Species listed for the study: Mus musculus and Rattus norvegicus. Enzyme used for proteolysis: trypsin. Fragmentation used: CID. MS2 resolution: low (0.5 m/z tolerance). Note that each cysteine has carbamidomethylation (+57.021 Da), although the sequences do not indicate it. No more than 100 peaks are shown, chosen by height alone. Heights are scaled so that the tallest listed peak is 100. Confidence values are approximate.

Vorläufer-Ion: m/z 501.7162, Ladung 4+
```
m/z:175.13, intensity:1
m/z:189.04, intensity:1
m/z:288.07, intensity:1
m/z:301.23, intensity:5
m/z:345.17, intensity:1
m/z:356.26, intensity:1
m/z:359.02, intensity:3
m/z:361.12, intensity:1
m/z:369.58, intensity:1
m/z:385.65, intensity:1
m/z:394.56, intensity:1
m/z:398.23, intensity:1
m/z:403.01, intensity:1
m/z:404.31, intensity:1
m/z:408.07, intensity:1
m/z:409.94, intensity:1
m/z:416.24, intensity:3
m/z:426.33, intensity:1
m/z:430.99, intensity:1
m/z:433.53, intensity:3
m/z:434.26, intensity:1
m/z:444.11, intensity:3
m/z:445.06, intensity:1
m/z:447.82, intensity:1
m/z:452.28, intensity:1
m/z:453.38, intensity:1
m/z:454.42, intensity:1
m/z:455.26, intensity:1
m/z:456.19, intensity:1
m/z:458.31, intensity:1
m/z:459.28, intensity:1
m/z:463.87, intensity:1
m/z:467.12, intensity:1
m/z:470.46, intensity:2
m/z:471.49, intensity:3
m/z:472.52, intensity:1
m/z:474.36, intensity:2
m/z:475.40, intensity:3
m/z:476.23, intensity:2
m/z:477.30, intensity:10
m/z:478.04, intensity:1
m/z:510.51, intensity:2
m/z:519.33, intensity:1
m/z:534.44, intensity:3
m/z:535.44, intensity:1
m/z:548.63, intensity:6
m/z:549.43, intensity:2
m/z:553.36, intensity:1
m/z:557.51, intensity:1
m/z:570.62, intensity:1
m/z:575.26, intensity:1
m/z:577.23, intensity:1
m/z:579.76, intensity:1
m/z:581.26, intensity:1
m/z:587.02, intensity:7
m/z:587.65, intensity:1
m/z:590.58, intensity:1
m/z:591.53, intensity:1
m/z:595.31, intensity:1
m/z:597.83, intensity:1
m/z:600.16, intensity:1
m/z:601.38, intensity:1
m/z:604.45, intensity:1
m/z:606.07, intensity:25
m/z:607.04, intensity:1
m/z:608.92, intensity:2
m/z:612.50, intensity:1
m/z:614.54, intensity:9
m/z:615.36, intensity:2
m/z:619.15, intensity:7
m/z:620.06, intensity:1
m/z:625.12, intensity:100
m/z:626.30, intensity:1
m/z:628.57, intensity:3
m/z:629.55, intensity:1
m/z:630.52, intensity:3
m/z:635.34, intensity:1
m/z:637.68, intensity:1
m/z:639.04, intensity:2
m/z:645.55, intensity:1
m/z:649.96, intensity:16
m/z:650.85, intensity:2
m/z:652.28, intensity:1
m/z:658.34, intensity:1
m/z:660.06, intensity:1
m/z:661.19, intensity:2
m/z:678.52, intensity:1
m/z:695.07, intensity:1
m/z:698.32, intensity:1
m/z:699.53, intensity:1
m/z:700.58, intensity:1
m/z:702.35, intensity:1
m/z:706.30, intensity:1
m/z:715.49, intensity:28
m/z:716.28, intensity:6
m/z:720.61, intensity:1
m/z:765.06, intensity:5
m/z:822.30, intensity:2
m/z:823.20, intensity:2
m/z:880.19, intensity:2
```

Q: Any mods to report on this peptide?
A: No, nothing to report.

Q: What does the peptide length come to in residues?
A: 18 residues in total.

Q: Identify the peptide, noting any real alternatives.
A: MGGDDVMACVHDDNGRVR
ID confidence: 99%

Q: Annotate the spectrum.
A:
| m/z | ion |
|---|---|
| 301.23 | y5++ |
| 416.24 | y7++ |
| 534.44 | y9++ |
| 614.54 | y10++ |
| 649.96 | y11++ |
| 715.49 | y12++ |
| 477.30 | y12+++ |
| 765.06 | y13++ |
| 625.12 | y17+++ |
| 606.07 | y16+++ or y10-NH3++ |

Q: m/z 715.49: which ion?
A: The ion observed at m/z 715.49 is y12++. It represents the last 12 residues (MACVHDDNGRVR), charge 2+.

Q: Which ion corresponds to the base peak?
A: m/z: 625.12 | Ion: y17+++ | Description: the last 17 residues (GGDDVMACVHDDNGRVR), charge 3+

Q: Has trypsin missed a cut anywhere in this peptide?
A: The number of missed sites is 1: after R16.